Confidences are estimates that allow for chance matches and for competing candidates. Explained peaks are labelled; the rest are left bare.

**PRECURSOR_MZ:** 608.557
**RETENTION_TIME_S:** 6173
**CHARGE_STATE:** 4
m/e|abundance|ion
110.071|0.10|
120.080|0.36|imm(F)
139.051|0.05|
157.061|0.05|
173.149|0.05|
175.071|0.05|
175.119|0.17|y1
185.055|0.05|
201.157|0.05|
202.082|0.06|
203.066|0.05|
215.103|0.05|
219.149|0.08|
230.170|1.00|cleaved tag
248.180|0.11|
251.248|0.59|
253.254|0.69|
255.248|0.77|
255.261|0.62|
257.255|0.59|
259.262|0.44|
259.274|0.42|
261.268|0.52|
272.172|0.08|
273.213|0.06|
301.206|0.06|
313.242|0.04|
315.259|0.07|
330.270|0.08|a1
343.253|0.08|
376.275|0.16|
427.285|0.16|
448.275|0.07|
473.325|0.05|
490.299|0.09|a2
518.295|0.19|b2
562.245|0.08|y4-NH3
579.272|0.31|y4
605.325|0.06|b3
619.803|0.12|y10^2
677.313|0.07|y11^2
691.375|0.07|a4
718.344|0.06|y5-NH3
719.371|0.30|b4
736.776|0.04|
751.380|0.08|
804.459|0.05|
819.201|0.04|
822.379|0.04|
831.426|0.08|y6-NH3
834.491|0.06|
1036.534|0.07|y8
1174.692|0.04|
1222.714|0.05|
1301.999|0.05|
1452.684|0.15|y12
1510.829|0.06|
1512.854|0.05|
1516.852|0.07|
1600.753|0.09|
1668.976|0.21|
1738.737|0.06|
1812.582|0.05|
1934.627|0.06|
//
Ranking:
  K(tmt)C(cam)SNLFVDSDSTLRPC(cam)FR 65%
  (tmt)-KC(cam)SNLFVDSDSTLRPC(cam)FR 30%
The doubt is over which residue is modified.
Protein's organism: Mytilus galloprovincialis

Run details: Material from Mytilus galloprovincialis was analysed. Conditions of this sample: material: oocytes; multiplexed conditions: seawater control, DMSO 1.5 M, ethylene glycol 1.5 M, each cryoprotectant with flash freezing or monitored slow freezing; fraction: 6. The enzyme used for digestion was trypsin. Acquired on LTQ Orbitrap Elite.